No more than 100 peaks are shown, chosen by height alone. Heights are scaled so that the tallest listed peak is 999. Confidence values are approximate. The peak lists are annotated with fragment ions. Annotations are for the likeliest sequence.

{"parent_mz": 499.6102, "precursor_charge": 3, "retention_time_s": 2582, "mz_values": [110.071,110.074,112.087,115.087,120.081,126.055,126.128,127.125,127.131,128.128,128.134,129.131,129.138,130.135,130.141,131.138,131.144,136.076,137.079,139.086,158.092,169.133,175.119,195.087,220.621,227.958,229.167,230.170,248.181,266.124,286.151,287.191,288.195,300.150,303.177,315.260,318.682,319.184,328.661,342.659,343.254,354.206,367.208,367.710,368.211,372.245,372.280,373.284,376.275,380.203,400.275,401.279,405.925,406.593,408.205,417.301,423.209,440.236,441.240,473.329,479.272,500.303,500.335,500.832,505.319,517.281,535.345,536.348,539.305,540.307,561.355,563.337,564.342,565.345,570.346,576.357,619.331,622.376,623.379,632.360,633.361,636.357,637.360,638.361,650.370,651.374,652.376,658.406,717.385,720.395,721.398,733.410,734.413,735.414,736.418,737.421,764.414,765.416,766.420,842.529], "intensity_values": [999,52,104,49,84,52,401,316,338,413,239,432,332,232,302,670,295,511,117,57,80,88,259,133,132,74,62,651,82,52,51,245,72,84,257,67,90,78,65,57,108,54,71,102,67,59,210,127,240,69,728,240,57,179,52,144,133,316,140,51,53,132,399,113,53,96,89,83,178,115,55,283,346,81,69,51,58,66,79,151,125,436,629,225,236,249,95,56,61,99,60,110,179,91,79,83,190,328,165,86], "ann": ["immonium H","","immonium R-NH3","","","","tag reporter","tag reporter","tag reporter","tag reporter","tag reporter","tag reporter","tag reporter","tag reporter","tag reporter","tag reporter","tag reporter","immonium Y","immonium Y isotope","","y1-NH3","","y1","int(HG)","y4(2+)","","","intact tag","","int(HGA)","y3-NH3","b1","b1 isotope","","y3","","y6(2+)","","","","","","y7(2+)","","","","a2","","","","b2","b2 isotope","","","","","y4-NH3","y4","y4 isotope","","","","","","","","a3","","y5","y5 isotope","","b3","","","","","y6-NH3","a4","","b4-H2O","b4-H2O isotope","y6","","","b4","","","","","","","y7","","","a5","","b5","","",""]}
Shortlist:
- (+229.16)-GLYSNPPVHGAR | confident
Mods: a TMT 6/10/11-plex tag on the N-terminus | Cleavages seen: 10 of 11 | Neutral mass: 1495.809 Da | Residues whose order the peaks leave open: G10-A11

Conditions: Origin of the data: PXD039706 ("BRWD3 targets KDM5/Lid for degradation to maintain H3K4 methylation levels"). Origin (species): Drosophila melanogaster. Experimental condition: material: embryos; time: 18-24 h after egg laying; extract: anti-HA immunoprecipitation; mixed conditions: BRWD3-HA IP and Oregon-R control IP, 3 replicates each. Digestion: trypsin. Data were collected with HCD fragmentation on Orbitrap Fusion.